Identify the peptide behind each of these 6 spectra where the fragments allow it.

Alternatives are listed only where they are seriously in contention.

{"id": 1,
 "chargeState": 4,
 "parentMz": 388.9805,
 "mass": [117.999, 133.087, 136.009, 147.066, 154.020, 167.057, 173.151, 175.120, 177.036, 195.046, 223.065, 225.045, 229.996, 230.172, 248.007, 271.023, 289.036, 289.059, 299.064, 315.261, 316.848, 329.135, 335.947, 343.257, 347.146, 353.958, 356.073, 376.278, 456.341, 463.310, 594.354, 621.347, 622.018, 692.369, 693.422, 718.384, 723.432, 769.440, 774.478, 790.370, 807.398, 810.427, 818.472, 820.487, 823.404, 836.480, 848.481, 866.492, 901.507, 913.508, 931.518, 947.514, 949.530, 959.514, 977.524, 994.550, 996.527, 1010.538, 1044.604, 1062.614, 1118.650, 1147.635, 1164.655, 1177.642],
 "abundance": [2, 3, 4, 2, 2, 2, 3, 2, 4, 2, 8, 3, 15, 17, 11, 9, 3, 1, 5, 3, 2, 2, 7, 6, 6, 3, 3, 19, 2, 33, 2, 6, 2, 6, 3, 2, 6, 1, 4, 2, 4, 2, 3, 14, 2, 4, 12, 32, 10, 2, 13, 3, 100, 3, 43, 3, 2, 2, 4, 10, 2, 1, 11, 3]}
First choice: (tmt)-IIASVPEISK(tmt) + a calcium ion in place of two protons (+37.947 Da) (site open)
Match confidence: probable, 90%
Runners-up: -
Matched peaks: 376.278 [y(1)]; 463.310 [y(2)]; 343.257 [b(1)]; 456.341 [b(2)]; 977.524 [b(7)]; 1177.642 [b(9)]; 959.514 [b(7)-H2O]; 315.261 [a(1)]; 949.530 [a(7)]; 230.172 [tag ion]

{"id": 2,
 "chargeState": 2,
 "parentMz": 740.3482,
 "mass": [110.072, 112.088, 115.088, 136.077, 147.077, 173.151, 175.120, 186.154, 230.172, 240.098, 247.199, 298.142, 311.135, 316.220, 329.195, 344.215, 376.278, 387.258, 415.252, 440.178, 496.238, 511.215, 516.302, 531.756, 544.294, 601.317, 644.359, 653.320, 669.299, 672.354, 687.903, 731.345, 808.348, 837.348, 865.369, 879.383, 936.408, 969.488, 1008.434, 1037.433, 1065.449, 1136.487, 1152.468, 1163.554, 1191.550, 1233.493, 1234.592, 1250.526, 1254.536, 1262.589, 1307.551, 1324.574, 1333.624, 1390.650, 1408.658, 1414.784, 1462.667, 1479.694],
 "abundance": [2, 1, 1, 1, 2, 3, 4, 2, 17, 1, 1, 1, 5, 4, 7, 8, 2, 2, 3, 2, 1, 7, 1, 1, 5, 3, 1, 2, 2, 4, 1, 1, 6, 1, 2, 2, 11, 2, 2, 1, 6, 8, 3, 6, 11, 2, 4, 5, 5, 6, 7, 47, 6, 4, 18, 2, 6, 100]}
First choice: (tmt)-NAEGAPAEAEAAGA with a sodium ion in place of a proton (+21.982 Da) (unlocalised)
Match confidence: probable, 90%
Runners-up: -
Matched peaks: 147.077 [y(2)]; 440.178 [y(5)]; 511.215 [y(6)]; 808.348 [y(9)]; 879.383 [y(10)]; 936.408 [y(11)]; 1065.449 [y(12)]; 1136.487 [y(13)]; 344.215 [b(1)]; 415.252 [b(2)]; 544.294 [b(3)]; 601.317 [b(4)]; 672.354 [b(5)]; 969.488 [b(8)]; 1191.550 [b(10)]; 1262.589 [b(11)]; 1333.624 [b(12)]; 1390.650 [b(13)]; 316.220 [a(1)]; 387.258 [a(2)]; 516.302 [a(3)]; 644.359 [a(5)]; 1163.554 [a(10)]; 1234.592 [a(11)]; 731.345 [precursor-H2O^2]; 1479.694 [precursor]; 298.142 [internal-PAE]; 230.172 [tag ion]

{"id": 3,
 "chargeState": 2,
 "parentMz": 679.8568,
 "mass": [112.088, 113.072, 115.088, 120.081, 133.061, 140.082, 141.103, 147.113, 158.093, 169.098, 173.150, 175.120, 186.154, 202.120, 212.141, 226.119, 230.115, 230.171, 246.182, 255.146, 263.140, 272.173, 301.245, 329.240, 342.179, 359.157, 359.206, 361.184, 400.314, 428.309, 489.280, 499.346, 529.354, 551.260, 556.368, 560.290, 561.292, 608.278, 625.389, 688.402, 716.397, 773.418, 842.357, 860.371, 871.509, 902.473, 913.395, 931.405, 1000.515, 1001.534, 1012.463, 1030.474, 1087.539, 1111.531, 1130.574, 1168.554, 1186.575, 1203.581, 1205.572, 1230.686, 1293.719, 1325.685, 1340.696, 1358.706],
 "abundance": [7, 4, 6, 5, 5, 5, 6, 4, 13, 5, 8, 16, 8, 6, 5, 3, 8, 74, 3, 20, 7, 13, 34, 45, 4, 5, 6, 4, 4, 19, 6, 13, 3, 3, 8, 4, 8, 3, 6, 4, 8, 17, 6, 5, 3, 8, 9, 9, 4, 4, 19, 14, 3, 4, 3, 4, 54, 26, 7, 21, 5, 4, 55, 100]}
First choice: (tmt)-VVAGC(cam)GP(ox)NSPR
Match confidence: likely, 75%
Runners-up: none of these (unlikely, 25%)
Matched peaks: 175.120 [y(1)]; 272.173 [y(2)]; 359.206 [y(3)]; 860.371 [y(8)]; 931.405 [y(9)]; 1030.474 [y(10)]; 329.240 [b(1)]; 428.309 [b(2)]; 499.346 [b(3)]; 556.368 [b(4)]; 716.397 [b(5)]; 773.418 [b(6)]; 1000.515 [b(8)]; 1087.539 [b(9)]; 158.093 [y(1)-NH3]; 255.146 [y(2)-NH3]; 342.179 [y(3)-NH3]; 842.357 [y(8)-H2O]; 913.395 [y(9)-H2O]; 1012.463 [y(10)-H2O]; 301.245 [a(1)]; 400.314 [a(2)]; 688.402 [a(5)]; 1358.706 [precursor]; 112.088 [R-NH3 immonium]; 230.171 [tag ion]

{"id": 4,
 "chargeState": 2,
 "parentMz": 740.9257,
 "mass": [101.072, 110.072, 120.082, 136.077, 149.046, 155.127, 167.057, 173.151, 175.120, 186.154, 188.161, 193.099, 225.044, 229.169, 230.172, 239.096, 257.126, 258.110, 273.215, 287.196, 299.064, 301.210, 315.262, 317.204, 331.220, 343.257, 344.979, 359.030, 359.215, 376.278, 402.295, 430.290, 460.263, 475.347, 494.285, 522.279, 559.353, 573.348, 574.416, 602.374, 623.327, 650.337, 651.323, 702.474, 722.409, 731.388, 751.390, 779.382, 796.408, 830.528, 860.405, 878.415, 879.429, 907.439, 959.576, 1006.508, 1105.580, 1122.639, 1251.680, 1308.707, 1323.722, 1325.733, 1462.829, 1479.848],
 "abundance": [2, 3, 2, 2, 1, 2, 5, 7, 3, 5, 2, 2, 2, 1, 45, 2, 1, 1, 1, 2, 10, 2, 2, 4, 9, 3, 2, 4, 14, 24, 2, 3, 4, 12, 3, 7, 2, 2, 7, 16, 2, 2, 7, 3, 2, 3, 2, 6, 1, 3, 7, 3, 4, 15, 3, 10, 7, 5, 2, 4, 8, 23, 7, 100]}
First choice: (tmt)-EYQ(deam)QQVVK(tmt)
Match confidence: probable, 95%
Runners-up: (tmt)-EYQQ(deam)QVVK(tmt) (unlikely, 5%)
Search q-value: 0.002
Matched peaks (first sequence): 376.278 [y(1)]; 475.347 [y(2)]; 574.416 [y(3)]; 702.474 [y(4)]; 830.528 [y(5)]; 959.576 [y(6)]; 1122.639 [y(7)]; 359.215 [b(1)]; 522.279 [b(2)]; 651.323 [b(3)]; 779.382 [b(4)]; 907.439 [b(5)]; 1006.508 [b(6)]; 1105.580 [b(7)]; 331.220 [a(1)]; 494.285 [a(2)]; 623.327 [a(3)]; 751.390 [a(4)]; 101.072 [Q immonium]; 136.077 [Y immonium]; 230.172 [tag ion]

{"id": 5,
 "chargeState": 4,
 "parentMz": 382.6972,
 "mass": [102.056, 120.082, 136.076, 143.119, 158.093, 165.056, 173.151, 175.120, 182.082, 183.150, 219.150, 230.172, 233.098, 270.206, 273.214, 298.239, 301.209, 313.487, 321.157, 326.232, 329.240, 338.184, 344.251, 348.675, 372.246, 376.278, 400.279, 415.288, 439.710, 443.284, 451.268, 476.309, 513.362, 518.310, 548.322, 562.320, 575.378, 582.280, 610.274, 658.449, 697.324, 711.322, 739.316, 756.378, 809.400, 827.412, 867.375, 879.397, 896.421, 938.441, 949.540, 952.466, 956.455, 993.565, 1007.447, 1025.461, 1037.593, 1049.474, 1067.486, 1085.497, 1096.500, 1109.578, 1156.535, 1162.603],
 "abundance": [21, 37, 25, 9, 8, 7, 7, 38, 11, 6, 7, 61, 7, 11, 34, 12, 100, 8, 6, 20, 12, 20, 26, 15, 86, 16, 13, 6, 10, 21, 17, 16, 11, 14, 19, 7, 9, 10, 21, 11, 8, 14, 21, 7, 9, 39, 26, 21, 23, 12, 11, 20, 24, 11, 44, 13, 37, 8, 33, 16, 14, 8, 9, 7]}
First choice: (tmt)-AAAEEAGLPLYR plus a calcium ion in place of two protons (+37.947 Da), site not determined
Match confidence: probable, 90%
Runners-up: -
Matched peaks: 175.120 [y(1)]; 338.184 [y(2)]; 451.268 [y(3)]; 548.322 [y(4)]; 956.455 [y(8)]; 1085.497 [y(9)]; 1156.535 [y(10)]; 301.209 [b(1)]; 372.246 [b(2)]; 443.284 [b(3)]; 739.316 [b(5)]; 867.375 [b(7)]; 158.093 [y(1)-NH3]; 321.157 [y(2)-NH3]; 938.441 [y(8)-H2O]; 1067.486 [y(9)-H2O]; 273.214 [a(1)]; 344.251 [a(2)]; 415.288 [a(3)]; 711.322 [a(5)]; 102.056 [E immonium]; 136.076 [Y immonium]; 230.172 [tag ion]

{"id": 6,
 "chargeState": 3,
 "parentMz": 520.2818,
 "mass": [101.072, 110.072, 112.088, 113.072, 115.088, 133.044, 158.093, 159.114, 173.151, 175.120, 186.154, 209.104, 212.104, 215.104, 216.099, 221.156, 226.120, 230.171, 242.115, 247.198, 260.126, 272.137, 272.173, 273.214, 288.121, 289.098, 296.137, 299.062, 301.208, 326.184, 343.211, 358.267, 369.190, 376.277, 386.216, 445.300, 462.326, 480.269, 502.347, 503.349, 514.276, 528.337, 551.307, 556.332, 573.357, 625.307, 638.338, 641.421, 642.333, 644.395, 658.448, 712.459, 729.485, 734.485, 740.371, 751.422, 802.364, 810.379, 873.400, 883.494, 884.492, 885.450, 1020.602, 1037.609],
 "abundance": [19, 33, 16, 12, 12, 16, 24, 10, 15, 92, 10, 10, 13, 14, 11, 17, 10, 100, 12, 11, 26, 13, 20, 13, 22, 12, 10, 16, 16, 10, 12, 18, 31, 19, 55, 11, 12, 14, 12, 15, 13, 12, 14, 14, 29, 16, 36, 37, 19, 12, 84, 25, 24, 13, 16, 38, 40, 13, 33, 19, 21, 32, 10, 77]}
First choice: (tmt)-KSQIAC(cam)QQPNR
Match confidence: probable, 90%
Runners-up: K(tmt)SQIAC(cam)QQPNR (unlikely, 5%)
Matched peaks (first sequence): 175.120 [y(1)]; 386.216 [y(3)]; 514.276 [y(4)]; 642.333 [y(5)]; 802.364 [y(6)]; 873.400 [y(7)]; 358.267 [b(1)]; 445.300 [b(2)]; 573.357 [b(3)]; 158.093 [y(1)-NH3]; 272.137 [y(2)-NH3]; 369.190 [y(3)-NH3]; 625.307 [y(5)-NH3]; 556.332 [b(3)-NH3]; 101.072 [Q immonium]; 112.088 [R-NH3 immonium]; 133.044 [C(cam) immonium]; 230.171 [tag ion]

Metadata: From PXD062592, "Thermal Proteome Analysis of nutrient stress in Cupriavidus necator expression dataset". Sample from Cupriavidus necator H16. Digest: trypsin. Instrument | Q Exactive. Note that fragments of known charge are reported as if singly charged.